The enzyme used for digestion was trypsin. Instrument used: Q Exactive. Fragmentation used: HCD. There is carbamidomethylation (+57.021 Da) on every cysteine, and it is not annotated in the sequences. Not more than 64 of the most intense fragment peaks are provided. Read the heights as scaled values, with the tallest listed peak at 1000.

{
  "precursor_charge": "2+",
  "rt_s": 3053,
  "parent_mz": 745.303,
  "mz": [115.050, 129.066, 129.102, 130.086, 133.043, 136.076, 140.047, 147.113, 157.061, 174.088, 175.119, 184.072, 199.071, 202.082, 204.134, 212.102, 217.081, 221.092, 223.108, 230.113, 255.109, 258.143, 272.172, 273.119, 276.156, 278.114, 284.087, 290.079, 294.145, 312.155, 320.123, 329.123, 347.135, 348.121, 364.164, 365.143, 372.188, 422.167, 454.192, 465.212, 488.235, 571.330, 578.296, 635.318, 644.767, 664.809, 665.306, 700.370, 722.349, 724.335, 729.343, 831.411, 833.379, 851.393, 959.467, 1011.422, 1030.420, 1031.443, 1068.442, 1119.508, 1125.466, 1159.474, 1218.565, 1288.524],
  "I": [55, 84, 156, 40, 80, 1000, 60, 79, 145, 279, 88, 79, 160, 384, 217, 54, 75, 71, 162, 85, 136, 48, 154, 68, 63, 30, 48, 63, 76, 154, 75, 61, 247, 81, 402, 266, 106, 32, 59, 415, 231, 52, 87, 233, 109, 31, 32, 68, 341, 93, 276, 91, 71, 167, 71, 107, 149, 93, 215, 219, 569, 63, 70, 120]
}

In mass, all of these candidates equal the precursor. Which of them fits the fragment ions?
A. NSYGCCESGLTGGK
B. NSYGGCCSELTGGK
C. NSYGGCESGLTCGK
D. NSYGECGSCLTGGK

C.

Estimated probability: 99%
Assignments: 115.05 int(GG), 129.10 y1-H2O+, 130.09 y1-NH3+, 133.04 imm C(cam), 136.08 imm Y, 147.11 y1+, 174.09 a2+, 184.07 b2-H2O+, 199.07 int(ES-H2O), 202.08 b2+, 204.13 y2+, 217.08 int(ES), 221.09 int(YG), 258.14 int(SGL), 278.11 int(YGG), 290.08 int(CE), 347.14 b3-H2O+, 348.12 b3-NH3+, 364.16 y3+, 365.14 b3+, 422.17 b4+, 465.21 y4+, 578.30 y5+, 635.32 y6+, 644.77 y12++, 722.35 y7+, 833.38 y8-H2O+, 851.39 y8+, 1011.42 y9+, 1068.44 y10+, 1125.47 y11+, 1288.52 y12+